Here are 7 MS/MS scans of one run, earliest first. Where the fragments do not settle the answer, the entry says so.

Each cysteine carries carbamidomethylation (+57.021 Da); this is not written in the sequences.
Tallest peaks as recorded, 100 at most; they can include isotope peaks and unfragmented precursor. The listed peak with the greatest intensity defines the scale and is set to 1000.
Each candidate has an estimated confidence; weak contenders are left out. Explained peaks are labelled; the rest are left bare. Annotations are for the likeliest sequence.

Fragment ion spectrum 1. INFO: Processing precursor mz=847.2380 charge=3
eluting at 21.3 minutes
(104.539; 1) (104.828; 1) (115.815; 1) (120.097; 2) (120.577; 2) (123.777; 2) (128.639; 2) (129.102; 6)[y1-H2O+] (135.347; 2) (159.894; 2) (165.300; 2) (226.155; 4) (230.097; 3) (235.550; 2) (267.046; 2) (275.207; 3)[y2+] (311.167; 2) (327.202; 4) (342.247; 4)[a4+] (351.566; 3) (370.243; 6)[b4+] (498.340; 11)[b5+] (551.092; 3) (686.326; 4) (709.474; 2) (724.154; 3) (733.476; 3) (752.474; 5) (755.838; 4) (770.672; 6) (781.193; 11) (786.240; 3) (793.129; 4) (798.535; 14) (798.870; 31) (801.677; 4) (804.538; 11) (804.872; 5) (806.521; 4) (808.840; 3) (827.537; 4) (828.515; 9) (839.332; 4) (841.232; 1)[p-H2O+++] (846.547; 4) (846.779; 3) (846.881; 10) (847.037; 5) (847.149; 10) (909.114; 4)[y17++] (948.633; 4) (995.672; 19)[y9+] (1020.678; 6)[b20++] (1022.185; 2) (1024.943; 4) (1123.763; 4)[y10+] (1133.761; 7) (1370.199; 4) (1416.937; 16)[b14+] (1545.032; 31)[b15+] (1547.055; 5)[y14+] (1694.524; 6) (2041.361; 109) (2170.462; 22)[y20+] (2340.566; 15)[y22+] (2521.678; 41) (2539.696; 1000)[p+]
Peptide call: AKAVKPKAAKPKVVKPKKAAPKKK (0.60)

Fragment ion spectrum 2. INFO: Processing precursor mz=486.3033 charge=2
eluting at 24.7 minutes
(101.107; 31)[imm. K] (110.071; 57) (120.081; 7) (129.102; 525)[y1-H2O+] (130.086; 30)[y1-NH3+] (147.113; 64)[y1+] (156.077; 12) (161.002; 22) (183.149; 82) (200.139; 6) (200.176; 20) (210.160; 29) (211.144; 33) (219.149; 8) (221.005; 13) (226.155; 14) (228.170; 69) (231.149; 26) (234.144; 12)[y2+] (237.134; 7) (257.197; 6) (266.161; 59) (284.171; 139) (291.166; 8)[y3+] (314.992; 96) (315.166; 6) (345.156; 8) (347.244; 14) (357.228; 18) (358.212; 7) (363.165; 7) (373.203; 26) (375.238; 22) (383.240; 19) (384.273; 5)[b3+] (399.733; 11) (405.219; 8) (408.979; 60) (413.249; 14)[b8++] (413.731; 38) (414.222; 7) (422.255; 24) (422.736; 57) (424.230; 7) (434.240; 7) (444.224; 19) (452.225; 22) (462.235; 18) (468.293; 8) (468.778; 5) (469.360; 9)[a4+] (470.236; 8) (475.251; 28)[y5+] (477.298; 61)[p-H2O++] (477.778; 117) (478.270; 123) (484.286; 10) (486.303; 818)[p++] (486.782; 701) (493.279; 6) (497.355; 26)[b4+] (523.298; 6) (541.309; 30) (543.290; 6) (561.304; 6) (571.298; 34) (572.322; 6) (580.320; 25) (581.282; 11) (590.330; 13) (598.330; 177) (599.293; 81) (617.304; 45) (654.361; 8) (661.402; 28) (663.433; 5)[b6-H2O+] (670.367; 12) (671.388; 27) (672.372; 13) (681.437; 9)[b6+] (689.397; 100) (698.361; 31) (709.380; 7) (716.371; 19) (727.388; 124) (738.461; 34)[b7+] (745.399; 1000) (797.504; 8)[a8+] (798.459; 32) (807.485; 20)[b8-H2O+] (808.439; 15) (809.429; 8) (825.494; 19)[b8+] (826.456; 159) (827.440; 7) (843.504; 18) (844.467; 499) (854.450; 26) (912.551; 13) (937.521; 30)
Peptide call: RVKLPSGSK (0.90)
Modifications: none
Elemental formula: C42H78N14O12
Organism: Homo sapiens
Likely interfering peptide: KVFGGTVHK, charge 2, m/z 486.78; its peaks: 228.170 [b2+]; 284.171 [y2+]; 375.238 [b3+]; 383.240 [y3+]; 484.286 [y4+]; 541.309 [y5+]; 590.330 [b6+]; 598.330 [y6+]; 689.397 [b7+]; 745.399 [y7+]; 826.456 [b8+]; 844.467 [y8+]

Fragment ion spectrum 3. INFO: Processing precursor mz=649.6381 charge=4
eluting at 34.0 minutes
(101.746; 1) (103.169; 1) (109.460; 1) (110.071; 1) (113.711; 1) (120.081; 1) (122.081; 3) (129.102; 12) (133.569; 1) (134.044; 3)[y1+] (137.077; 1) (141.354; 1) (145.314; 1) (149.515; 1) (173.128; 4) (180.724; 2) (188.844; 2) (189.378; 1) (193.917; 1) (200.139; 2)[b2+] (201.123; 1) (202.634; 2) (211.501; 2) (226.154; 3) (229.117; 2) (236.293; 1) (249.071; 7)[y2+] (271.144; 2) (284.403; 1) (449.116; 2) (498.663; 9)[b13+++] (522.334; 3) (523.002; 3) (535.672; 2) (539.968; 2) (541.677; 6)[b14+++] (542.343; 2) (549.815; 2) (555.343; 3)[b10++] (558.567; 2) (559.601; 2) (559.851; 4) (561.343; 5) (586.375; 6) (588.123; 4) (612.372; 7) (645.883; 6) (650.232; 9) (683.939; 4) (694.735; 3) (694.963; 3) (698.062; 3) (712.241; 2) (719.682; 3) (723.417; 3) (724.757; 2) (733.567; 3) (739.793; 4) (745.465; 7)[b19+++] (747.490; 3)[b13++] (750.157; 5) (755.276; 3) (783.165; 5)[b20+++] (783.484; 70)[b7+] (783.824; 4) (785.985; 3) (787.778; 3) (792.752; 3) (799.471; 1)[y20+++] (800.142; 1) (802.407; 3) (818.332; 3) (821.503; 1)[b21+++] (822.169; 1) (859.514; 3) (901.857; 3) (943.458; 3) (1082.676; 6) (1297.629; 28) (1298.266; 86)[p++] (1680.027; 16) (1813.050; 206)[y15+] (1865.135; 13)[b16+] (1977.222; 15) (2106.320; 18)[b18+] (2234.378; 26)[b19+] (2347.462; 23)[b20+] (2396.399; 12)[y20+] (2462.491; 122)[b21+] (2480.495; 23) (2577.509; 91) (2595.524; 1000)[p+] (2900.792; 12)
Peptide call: AKIKARDLRGKKKEELLKQLDD (0.90)
Modifications: none
Elemental formula: C113H203N35O34
Organism: Homo sapiens

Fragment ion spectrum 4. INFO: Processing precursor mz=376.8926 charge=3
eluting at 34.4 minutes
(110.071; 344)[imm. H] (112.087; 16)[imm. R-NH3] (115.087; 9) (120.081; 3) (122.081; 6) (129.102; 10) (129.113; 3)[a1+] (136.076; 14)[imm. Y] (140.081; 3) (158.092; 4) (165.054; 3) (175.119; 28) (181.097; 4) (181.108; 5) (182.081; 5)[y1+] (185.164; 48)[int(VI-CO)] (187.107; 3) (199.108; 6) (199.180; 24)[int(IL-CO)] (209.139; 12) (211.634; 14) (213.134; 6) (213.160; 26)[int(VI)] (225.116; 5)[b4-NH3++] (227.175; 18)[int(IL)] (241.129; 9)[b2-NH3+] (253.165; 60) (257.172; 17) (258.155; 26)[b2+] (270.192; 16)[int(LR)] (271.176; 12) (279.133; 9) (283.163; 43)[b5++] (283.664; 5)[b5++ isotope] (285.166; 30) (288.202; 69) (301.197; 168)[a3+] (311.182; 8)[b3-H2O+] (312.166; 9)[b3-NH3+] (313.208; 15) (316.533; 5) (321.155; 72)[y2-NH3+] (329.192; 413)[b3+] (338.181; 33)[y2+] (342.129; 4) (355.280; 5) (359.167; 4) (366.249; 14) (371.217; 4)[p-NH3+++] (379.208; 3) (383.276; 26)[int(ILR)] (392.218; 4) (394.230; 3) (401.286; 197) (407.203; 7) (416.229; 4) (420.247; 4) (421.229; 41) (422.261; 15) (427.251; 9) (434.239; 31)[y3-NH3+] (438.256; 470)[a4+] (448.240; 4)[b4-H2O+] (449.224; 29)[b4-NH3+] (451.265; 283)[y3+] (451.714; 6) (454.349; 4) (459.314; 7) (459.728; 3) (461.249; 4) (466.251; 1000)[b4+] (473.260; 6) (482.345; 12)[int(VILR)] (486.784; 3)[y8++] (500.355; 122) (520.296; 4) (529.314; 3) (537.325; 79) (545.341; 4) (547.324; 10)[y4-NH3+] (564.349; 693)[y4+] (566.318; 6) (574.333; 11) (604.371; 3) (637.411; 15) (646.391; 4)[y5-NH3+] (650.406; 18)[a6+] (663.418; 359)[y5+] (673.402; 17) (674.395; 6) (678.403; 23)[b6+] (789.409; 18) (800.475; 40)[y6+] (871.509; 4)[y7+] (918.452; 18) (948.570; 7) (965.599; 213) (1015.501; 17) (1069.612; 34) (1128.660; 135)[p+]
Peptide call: RTAHVILRY (0.99)
Modifications: none
Elemental formula: C51H85N17O12
Organism: Homo sapiens

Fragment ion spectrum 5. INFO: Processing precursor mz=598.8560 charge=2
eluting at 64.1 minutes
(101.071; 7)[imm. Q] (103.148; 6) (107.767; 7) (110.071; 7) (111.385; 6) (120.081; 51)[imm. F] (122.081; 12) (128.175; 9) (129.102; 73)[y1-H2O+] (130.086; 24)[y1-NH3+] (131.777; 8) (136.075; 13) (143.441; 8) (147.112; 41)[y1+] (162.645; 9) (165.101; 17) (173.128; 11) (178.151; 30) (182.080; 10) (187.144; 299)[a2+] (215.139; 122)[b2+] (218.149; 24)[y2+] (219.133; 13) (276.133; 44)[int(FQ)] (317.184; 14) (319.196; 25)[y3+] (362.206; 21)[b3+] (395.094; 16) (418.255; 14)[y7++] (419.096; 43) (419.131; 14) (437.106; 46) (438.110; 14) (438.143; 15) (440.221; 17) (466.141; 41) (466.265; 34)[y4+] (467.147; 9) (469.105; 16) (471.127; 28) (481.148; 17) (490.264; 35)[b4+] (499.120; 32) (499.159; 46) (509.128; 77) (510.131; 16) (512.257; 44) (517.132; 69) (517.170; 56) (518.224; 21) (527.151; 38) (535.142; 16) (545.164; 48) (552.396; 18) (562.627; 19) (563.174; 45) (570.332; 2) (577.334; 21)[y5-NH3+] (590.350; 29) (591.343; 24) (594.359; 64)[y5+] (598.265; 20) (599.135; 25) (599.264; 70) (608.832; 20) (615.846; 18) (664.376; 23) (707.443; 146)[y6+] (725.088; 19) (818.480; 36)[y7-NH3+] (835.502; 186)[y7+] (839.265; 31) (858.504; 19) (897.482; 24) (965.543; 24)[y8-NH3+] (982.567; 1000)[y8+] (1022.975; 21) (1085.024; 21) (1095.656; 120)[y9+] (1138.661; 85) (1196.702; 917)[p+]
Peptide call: TLFQLKFTAK (0.99)
Modifications: none
Elemental formula: C58H93N13O14
Organism: Homo sapiens

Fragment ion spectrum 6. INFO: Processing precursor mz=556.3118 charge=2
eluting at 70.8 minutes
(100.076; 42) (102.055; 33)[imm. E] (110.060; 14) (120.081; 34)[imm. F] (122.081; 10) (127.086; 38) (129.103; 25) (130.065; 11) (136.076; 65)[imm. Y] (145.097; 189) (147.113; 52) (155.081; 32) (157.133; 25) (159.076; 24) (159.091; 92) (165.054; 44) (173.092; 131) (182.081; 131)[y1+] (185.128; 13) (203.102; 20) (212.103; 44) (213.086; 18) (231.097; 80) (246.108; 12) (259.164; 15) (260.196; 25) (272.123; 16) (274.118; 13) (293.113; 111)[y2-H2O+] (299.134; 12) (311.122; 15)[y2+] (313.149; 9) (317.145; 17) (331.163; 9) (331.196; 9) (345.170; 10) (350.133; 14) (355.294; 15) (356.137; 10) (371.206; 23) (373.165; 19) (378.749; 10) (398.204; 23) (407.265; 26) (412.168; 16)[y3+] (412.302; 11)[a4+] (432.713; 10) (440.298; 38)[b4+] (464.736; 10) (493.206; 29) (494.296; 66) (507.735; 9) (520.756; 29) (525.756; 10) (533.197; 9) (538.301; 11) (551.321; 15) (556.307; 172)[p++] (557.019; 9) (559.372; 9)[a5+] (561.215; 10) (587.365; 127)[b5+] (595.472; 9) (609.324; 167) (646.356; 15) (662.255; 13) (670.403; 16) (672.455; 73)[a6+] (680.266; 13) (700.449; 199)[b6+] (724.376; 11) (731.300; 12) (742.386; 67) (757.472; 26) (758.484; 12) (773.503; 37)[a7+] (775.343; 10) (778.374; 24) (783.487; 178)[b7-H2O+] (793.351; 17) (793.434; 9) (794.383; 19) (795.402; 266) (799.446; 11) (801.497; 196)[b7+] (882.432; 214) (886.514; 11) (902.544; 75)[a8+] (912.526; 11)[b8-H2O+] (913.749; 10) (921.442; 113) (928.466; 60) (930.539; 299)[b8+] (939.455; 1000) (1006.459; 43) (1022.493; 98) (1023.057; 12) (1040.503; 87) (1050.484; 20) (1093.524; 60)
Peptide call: ARVIFITEY (0.99)
Modifications: none
Elemental formula: C53H82N12O14
Likely interfering peptide: ATGSWDSFLK, charge 2, m/z 556.27; its peaks: 147.113 [y1+]; 173.092 [b2+]; 260.196 [y2+]; 317.145 [b4+]; 407.265 [y3+]; 494.296 [y4+]; 609.324 [y5+]; 795.402 [y6+]; 882.432 [y7+]; 939.455 [y8+]; 1040.503 [y9+]

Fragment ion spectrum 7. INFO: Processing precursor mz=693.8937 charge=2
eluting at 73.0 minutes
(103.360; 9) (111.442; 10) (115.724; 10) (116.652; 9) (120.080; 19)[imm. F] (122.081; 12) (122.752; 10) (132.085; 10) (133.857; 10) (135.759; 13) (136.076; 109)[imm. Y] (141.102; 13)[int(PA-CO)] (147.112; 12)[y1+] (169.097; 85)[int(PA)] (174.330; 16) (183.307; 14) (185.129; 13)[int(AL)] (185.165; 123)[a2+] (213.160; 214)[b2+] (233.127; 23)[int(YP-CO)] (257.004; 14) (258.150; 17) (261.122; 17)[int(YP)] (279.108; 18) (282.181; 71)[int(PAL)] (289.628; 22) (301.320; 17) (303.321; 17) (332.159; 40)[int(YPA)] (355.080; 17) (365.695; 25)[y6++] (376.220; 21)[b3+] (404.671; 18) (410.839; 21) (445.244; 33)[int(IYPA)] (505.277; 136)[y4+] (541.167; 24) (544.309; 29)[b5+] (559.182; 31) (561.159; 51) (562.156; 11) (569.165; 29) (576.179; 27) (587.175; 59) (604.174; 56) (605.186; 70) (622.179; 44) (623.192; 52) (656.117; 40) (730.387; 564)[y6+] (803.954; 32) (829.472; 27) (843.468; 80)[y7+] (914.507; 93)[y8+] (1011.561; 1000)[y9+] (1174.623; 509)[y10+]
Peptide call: VIYPALPQPNFK (0.99)
Modifications: none
Elemental formula: C68H103N15O16
Organism: Homo sapiens

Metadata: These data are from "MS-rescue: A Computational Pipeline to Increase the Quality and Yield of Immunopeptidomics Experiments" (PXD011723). The sample comes from Homo sapiens. Immunopeptidomics of the Jurkat T-cell leukemia line, in which HLA class I peptides were isolated after cell lysis with different detergents at concentrations above or below their critical micelle concentration. The data serve to test a computational pipeline that refines peptide-spectrum assignment using the HLA allele binding specificities of the cell line. These peptides were analyzed without prior protease digestion. Run on Orbitrap Fusion Lumos.